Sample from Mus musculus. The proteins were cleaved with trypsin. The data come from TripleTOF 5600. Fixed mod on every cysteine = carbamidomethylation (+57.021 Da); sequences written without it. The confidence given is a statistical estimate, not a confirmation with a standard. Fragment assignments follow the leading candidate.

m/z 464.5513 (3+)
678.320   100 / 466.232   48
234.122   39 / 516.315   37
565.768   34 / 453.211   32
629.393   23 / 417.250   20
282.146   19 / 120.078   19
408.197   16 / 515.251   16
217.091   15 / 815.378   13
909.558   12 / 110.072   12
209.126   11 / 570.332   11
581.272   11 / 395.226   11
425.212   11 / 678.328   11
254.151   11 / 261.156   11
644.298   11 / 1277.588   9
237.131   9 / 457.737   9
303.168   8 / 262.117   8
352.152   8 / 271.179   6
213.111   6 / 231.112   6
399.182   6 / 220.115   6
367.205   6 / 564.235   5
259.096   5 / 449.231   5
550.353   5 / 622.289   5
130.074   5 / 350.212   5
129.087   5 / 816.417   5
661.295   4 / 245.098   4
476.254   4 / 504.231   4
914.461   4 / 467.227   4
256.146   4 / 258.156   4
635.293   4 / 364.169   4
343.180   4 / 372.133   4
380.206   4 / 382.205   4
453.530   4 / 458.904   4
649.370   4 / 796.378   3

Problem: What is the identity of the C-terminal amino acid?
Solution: It is arginine (R).

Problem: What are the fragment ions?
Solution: y(4) at 466.232 | y(5) at 581.272 | y(6) at 678.320 | y(7) at 815.378 | y(7) 2+ at 408.197 | y(8) at 914.461 | y(9) 2+ at 515.251 | y(10) 2+ at 565.768 | y(11) at 1277.588 | b(2) at 262.117 | y(5)-NH3 at 564.235 | y(6)-NH3 at 661.295 | y(7)-H2O 2+ at 399.182 | a(2) at 234.122 | internal-TDVH at 453.211 | imm(H) at 110.072 | imm(F) at 120.078

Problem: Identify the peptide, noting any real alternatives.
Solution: NFTDVHPDYGAR
Estimated confidence: very strong

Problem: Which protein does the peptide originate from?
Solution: Catalase (Cat, P24270), residues 481 to 492.

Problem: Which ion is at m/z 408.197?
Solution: Peak at m/z 408.197, assigned y(7) 2+: the last 7 residues (HPDYGAR), charge 2+.

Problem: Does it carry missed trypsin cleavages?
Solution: Missed sites: 0.

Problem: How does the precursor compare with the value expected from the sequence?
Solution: m/z calculated: 464.5495. Resulting error: +3.9 ppm.